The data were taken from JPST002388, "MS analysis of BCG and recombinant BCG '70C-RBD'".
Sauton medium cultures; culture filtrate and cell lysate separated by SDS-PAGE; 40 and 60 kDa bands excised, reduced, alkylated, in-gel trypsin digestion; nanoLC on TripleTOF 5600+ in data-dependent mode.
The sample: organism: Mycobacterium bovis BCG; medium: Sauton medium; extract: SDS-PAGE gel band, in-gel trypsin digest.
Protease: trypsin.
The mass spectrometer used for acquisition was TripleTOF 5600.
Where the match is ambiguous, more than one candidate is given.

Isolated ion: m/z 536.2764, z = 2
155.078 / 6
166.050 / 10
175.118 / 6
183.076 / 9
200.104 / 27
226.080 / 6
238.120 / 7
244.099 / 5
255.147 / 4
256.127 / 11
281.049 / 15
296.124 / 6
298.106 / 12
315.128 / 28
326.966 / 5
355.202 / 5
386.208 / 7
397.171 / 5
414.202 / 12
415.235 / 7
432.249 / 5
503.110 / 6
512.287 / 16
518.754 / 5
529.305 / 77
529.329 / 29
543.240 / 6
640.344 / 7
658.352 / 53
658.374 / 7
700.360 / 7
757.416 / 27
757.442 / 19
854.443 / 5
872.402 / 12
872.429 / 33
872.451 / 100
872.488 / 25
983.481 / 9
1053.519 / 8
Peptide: AQDVEPSAVR
Probability correct: 99%
Modified residues: none
Elemental formula: C44H74N14O17
Calculated mass: 1070.5356 Da
Precursor error: +2.4 ppm
Bond coverage: 6 of 9
Precursor neutral mass: 1070.538 Da
Order taken from the database: A1-Q2, S7-V9
What each peak is:
- y1, 175.118
- b2-NH3, 183.076
- b2, 200.104
- PSA-H2O internal, 238.120
- PSA internal, 256.127
- b3-NH3, 298.106
- b3, 315.128
- b4-NH3, 397.171
- b4, 414.202
- y4-NH3, 415.235
- y4, 432.249
- y5-NH3, 512.287
- y5, 529.305
- b5, 543.240
- y6-H2O, 640.344
- y6, 658.352
- y7, 757.416
- y8-H2O, 854.443
- y8, 872.451
- y9-NH3, 983.481